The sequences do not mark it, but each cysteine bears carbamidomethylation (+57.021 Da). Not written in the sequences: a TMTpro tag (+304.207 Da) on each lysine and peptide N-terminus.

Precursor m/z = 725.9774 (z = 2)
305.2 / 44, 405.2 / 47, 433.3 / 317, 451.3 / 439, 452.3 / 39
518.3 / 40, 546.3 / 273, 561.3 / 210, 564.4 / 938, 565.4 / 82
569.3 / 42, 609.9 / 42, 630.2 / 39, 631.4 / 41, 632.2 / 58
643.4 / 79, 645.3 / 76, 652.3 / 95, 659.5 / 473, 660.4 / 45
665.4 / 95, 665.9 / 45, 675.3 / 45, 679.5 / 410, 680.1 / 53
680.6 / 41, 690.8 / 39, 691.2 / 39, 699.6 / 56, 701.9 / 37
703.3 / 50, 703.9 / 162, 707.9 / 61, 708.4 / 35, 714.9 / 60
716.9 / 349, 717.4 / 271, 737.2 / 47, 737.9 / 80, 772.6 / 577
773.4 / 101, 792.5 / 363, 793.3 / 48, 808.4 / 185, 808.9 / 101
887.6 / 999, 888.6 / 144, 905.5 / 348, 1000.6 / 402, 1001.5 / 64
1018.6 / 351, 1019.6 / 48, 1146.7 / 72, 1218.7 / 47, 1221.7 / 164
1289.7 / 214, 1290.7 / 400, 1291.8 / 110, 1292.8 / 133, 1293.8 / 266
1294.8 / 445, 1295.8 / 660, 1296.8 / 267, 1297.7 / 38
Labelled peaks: 451.3 [y1] | 564.4 [y2] | 679.5 [y3] | 792.5 [y4] | 905.5 [y5] | 1018.6 [y6] | 433.3 [b1] | 546.3 [b2] | 659.5 [b3] | 772.6 [b4] | 887.6 [b5] | 1000.6 [b6] | 405.2 [a1] | 518.3 [a2] | 631.4 [a3] | 716.9 [p-H2O++] | 452.3 [y1 iso1] | 565.4 [y2 iso1] | 660.4 [b3 iso1] | 773.4 [b4 iso1] | 793.3 [y4 iso1] | 1001.5 [b6 iso1] | 1019.6 [y6 iso1]
Interpretation: QLLIDIK [99%]
Modified residues: only the fixed ones
Elemental formula: C55[13C]14H121N11[15N]4O17
Precursor mass error: -0.9 ppm
Backbone bonds with an ion: 6 of 6
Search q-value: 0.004
Species: Streptomyces formicae
Precursor neutral mass: 1449.940 Da
Termini: one end was not made by the enzyme
Order not fixed by the main ion series: none

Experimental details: Biological source: Streptomyces formicae. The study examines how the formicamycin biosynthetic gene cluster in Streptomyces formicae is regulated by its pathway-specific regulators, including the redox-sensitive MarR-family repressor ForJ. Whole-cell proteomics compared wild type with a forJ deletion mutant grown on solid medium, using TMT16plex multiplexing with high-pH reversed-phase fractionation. The sample: material: whole-cell biomass; medium: SFM agar; time: 5 days growth. The digesting enzyme was trypsin. MS2 spectra: CID, acquired on Orbitrap Eclipse. Fragment m/z values are accurate only to about 0.5.